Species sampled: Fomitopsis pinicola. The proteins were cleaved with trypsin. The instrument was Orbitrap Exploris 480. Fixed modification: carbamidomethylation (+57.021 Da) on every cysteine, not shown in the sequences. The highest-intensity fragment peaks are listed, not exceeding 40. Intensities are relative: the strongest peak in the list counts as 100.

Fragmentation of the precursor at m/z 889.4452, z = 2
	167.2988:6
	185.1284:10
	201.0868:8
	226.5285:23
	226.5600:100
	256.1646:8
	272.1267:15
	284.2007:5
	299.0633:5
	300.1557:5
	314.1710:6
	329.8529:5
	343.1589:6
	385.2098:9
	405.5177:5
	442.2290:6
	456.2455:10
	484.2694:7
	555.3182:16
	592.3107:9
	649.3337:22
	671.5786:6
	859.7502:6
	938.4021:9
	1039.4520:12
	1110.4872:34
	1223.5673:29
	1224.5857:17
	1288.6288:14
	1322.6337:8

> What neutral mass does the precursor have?
With 1.00728 as the proton mass, (m/z − 1.00728) × 2 = 1776.876 Da.

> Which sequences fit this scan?
ALAEAVIATCEGPSNFK (prob. 99%)

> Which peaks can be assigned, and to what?
592.3107 -> y5; 649.3337 -> y6; 938.4021 -> y8; 1039.4520 -> y9; 1110.4872 -> y10; 1223.5673 -> y11; 1322.6337 -> y12; 185.1284 -> b2; 256.1646 -> b3; 385.2098 -> b4; 456.2455 -> b5; 555.3182 -> b6; 201.0868 -> AE internal; 272.1267 -> AEA internal; 300.1557 -> EAV internal; 314.1710 -> LAE internal

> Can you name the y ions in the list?
y5, y6, y8, y9, y10, y11 and y12.

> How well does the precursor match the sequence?
Calc. m/z 889.4431, error +2.4 ppm.

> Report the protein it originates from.
C-1-tetrahydrofolate synthase, cytoplasmic (FOMPIDRAFT_1126251, S8DZW3, Fomitopsis schrenkii), residues 808 to 824.